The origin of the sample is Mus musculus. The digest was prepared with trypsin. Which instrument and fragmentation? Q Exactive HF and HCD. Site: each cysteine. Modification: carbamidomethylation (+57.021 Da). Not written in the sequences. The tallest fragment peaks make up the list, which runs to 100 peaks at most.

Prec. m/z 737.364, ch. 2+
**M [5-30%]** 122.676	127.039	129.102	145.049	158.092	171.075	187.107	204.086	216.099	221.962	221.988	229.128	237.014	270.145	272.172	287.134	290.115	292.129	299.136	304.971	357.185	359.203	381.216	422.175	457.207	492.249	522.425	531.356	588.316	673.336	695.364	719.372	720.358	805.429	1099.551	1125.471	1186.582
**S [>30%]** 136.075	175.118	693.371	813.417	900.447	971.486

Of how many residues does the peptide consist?
Residue count: 15.

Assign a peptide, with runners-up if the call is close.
{"VSTSQASPQSAASPR": 0.99}

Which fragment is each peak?
813.417: y8
175.118: y1
971.486: y10
900.447: y9
1099.551: y11
272.172: y2
1186.582: y12
158.092: y1-NH3
216.099: SQ internal
588.316: y6
270.145: b3-H2O
359.203: y3
287.134: SQA internal
187.107: b2